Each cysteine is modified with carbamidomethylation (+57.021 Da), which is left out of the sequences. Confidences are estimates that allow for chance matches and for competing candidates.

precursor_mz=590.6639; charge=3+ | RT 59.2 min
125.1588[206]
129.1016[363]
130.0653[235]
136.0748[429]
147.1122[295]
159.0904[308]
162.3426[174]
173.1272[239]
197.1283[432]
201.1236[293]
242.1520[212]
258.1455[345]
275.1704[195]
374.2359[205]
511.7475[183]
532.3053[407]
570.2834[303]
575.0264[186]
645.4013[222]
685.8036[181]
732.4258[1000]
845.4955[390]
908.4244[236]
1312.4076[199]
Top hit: QIQAELNQLSISAVQK, probability 99%
Modifications: none
Intensity explained: 62%
Backbone bonds with an ion: 9 of 15
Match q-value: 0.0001
From protein: Alanine--tRNA ligase (ALA1, A0A1L9UII1)
Protein positions: 850-865
Organism: Aspergillus brasiliensis
Order not shown by the fragments: Q1-I2, Q3-E5, L6-Q8, S12-A13
Identified fragments: 129.10 [y(1)-H2O+] | 147.11 [y(1)+] | 173.13 [internal LS-CO] | 201.12 [internal LS] | 242.15 [b(2)+] | 258.15 [y(2)-NH3+] | 275.17 [y(2)+] | 374.24 [y(3)+] | 532.31 [y(5)+] | 570.28 [b(5)+] | 645.40 [y(6)+] | 732.43 [y(7)+] | 845.50 [y(8)+]

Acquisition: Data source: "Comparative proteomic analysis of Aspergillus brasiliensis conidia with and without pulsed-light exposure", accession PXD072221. Sample from Aspergillus brasiliensis CBS 101740. Experimental condition: strain: CBS 101740; material: conidia; treatment: untreated control; dose: 0 J/cm2. Proteolytic enzyme: trypsin. Instrument used: Q Exactive HF.